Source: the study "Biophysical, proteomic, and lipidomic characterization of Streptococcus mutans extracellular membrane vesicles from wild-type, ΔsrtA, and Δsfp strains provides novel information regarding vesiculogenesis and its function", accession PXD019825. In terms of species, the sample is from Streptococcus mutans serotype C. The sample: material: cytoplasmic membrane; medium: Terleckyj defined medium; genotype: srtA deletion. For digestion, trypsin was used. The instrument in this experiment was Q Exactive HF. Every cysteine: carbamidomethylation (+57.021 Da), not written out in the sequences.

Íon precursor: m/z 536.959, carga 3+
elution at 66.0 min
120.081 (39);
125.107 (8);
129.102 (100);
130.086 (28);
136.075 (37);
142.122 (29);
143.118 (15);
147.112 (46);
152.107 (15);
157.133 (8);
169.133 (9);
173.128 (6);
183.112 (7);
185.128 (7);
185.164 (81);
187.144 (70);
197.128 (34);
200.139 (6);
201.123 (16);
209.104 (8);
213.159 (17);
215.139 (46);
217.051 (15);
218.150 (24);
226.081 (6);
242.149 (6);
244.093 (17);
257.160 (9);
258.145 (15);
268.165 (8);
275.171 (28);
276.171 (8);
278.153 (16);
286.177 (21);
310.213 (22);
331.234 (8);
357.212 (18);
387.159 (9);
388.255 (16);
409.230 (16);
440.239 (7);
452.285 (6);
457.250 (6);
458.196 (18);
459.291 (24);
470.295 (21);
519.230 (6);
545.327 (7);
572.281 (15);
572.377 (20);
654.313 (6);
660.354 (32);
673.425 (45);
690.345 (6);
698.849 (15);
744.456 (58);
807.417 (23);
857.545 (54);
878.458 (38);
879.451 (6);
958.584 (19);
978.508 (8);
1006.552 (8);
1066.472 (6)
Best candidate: LVENFKAFN[Deamidated]DVIAK, probability 99%
Modifications: deamidation on N9
Chemical formula: C75H117N17O22
Calculated monoisotopic mass: 1607.8559 Da
Share of listed intensity explained: 37%
Residues whose order the peaks leave open: L1-V2, E3-F5, D10-V11
Ions assigned: F immonium = 120.08, y1-H2O = 129.10, y1-NH3 = 130.09, y1 = 147.11, a2 = 185.16, y2-H2O = 200.14, y2-NH3 = 201.12, b2 = 213.16, y2 = 218.15, y3 = 331.23, y5 = 545.33, y6 = 660.35, y12-NH3++ = 690.35, y12++ = 698.85, y7 = 807.42, y8 = 878.46, y9 = 1006.55